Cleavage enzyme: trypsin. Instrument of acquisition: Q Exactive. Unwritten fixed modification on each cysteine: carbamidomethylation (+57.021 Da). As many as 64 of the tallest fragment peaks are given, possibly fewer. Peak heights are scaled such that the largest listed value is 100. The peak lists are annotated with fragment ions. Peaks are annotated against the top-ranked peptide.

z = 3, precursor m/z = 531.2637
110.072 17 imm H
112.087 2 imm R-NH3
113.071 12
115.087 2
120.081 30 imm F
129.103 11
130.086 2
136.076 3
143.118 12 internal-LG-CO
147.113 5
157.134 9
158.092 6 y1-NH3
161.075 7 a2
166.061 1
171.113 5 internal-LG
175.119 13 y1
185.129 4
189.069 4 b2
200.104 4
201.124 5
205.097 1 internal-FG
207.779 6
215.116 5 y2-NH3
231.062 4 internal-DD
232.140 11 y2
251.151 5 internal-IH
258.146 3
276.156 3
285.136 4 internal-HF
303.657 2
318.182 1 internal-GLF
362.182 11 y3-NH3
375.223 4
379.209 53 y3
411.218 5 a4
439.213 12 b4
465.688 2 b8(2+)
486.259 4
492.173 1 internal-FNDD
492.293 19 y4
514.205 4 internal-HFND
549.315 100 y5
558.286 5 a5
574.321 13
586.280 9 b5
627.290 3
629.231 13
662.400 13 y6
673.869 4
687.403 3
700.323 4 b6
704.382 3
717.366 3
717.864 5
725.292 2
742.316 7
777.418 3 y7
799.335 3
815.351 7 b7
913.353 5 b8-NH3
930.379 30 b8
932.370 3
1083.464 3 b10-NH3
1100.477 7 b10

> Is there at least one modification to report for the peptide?
Negative.

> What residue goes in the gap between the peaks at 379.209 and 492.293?
The separation is 113.084, consistent with leucine or isoleucine (L/I) at residue mass 113.084.

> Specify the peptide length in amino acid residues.
14 amino acid residues.

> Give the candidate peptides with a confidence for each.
{"GMIHFNDDLGLFGR": 0.99}

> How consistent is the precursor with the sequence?
Calc. m/z 531.2610, error +5.0 ppm.

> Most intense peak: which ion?
That peak, m/z 549.315, is y5: the last 5 residues (GLFGR), charge 1+.

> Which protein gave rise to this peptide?
Outer membrane protein assembly factor BamD (yfiO, A0AA89CDT0, Burkholderia cepacia), residues 124 to 137; number of other genes with the same peptide: 3.